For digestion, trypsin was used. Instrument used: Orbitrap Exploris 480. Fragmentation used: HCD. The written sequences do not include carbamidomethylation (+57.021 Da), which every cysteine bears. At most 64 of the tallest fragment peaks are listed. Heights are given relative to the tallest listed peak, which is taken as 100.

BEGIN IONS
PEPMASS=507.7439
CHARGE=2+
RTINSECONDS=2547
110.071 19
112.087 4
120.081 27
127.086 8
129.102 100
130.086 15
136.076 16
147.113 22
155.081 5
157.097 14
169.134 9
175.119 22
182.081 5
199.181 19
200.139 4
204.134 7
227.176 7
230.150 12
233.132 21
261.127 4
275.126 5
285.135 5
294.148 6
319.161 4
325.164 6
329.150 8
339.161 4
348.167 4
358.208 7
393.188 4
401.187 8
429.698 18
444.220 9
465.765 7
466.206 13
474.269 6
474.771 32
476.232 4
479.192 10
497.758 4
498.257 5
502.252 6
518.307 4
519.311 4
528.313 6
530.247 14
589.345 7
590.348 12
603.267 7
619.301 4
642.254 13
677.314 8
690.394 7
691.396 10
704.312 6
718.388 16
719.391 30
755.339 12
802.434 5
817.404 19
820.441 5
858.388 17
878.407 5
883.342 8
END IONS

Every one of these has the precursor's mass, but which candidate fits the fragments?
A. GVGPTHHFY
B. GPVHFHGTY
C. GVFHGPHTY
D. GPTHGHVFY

Chosen: A (GVGPTHHFY). Per candidate, the matched b and y ions number 9 for A, 2 for B, 4 for C and 4 for D.

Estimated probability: 0.99
Interpreted peaks: {"182.08": "y1+", "329.15": "y2+", "466.21": "y3+", "603.27": "y4+", "704.31": "y5+", "401.19": "y6++", "858.39": "y7+", "429.70": "y7++", "157.10": "b2+", "129.10": "a2+", "393.19": "internal GPTH", "110.07": "Imm-H", "120.08": "Imm-F", "136.08": "Imm-Y"}